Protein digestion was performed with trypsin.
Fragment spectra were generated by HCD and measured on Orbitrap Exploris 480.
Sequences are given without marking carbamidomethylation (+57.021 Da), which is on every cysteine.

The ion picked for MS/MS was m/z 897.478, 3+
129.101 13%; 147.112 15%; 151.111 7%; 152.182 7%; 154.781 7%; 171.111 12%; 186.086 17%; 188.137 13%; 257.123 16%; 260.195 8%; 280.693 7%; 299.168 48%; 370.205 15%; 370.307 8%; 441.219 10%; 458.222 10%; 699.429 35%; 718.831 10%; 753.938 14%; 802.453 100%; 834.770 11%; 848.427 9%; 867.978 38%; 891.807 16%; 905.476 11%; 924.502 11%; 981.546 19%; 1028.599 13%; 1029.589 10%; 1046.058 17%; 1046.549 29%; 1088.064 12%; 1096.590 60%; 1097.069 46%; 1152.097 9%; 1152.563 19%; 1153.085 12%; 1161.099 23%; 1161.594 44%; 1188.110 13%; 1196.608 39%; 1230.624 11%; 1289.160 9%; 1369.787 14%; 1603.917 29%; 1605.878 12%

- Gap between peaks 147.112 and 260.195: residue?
  The gap equals 113.083 and corresponds to leucine or isoleucine (L/I), which has a residue mass of 113.084.

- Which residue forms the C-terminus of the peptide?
  Lysine, K.

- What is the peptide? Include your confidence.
  LGQAETENLMPHDLINSKPISAAIK (99%)

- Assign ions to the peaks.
  147.11 -> y1, 260.20 -> y2, 699.43 -> y7, 1028.60 -> y10, 1369.79 -> y13, 753.94 -> y14^2+, 1603.92 -> y15, 802.45 -> y15^2+, 867.98 -> y16^2+, 924.50 -> y17^2+, 981.55 -> y18^2+, 1046.06 -> y19^2+, 1096.59 -> y20^2+, 1161.10 -> y21^2+, 1196.61 -> y22^2+, 1289.16 -> y24^2+, 171.11 -> b2, 299.17 -> b3, 370.21 -> b4, 718.83 -> b13^2+, 129.10 -> y1-H2O, 1088.06 -> y20-NH3^2+, 1152.10 -> y21-H2O^2+, 1188.11 -> y22-NH3^2+, 891.81 -> prec-NH3^3+, 186.09 -> internal GQ, 257.12 -> internal GQA, 458.22 -> internal TENL, 1161.59 -> y21^2+ isotope

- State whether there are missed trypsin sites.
  Missed cleavages: none.

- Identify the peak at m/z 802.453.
  The annotation at m/z 802.453 is y15^2+, which stands for the last 15 residues (PHDLINSKPISAAIK), charge 2+.

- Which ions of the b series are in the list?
  b2, b3, b4 and b13.